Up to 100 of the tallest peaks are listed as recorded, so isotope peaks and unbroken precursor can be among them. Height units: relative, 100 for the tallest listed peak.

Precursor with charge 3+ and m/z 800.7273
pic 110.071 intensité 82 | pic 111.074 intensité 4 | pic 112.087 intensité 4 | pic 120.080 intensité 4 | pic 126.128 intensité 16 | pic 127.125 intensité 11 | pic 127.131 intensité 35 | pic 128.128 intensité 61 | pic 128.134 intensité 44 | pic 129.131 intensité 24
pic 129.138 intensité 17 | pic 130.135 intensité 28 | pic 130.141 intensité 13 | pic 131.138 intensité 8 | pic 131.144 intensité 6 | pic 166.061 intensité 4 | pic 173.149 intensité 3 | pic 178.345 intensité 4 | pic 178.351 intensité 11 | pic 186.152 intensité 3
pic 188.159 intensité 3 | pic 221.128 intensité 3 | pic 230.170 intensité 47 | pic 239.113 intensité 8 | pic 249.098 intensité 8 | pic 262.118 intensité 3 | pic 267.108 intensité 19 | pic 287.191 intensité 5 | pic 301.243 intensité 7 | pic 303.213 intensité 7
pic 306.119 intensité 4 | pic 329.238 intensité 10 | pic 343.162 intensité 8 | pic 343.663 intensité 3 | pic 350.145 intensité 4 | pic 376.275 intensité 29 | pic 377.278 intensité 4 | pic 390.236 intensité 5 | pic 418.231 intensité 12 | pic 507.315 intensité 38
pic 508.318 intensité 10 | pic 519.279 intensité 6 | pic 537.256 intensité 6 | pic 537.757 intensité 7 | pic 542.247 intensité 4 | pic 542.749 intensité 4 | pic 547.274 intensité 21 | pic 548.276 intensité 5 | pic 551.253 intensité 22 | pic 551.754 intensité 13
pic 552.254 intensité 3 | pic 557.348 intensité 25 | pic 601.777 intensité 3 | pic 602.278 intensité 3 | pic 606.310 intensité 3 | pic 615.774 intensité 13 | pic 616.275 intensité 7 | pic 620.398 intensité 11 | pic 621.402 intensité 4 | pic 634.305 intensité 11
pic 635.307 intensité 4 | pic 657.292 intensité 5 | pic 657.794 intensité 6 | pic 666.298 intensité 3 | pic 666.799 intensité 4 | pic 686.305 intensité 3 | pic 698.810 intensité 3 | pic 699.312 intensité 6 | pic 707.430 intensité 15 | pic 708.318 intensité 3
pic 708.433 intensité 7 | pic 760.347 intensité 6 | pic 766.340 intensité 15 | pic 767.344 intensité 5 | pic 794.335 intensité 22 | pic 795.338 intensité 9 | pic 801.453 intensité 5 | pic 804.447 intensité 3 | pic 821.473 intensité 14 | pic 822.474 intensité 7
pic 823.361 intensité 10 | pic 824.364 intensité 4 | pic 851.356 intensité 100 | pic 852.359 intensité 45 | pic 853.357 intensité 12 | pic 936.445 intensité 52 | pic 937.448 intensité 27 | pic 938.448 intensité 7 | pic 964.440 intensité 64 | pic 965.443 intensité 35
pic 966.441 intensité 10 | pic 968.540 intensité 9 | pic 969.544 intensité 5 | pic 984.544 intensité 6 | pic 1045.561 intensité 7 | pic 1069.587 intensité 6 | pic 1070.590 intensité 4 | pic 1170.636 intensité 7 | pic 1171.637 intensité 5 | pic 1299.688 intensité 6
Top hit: (+229.16)-GMESC(+57.02)GIHETTFNSIMK(+229.16)
Reliability: almost certain
Also possible: nothing close
Theoretical neutral mass: 2399.1689 Da
Error: -3.7 ppm
Explained intensity: 88%
Order not fixed by the main ion series: none
Fragment matches:
b6	851.356
immonium H	110.071
b7	964.440
tag reporter	128.128
a7	936.445
intact tag	230.170
b6 isotope	852.359
tag reporter	128.134
y2	507.315
tag reporter	127.131
b7 isotope	965.443
y1	376.275
tag reporter	130.135
a7 isotope	937.448
tag reporter	129.131
b5	794.335
b8²⁺	551.253
b3	547.274
HE internal	267.108
tag reporter	129.138
tag reporter	126.128
a5	766.340
y4	707.430
y5	821.473
tag reporter	130.141
b8²⁺ isotope	551.754
b9²⁺	615.774
b6 2nd isotope	853.357
b2	418.231
tag reporter	127.125
b4	634.305
y3	620.398
a6	823.361
y2 isotope	508.318
b7 2nd isotope	966.441
y6	968.540
b5 isotope	795.338
tag reporter	131.138
HE-CO internal	239.113
HE-H2O internal	249.098
b9²⁺ isotope	616.275
y8	1170.636
y4 isotope	708.433
a7 2nd isotope	938.448
y5 isotope	822.474
y7	1069.587
tag reporter	131.144
b10-H2O²⁺ isotope	657.794
y9	1299.688
a3	519.279
b3 isotope	548.276
b1	287.191
y6 isotope	969.544
b10-H2O²⁺	657.292
a5 isotope	767.344
a2	390.236
y8 isotope	1171.637
b4 isotope	635.307
b10²⁺ isotope	666.799
y7 isotope	1070.590
y1 isotope	377.278
y3 isotope	621.402
a6 isotope	824.364
immonium F	120.080
b8-H2O²⁺	542.247
immonium H isotope	111.074
b8-H2O²⁺ isotope	542.749
b8²⁺ 2nd isotope	552.254
b10²⁺	666.298
a4	606.310
FN internal	262.118
y5-NH3	804.447

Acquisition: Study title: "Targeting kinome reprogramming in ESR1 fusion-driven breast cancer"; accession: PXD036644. The study covers Homo sapiens and Mus musculus. Conditions of this sample: material: patient-derived xenograft tumor; clinical group: ER-positive breast cancer; fraction: 04. Peptides were produced with trypsin as the protease. Mass spectrometer LTQ Orbitrap, fragmentation HCD.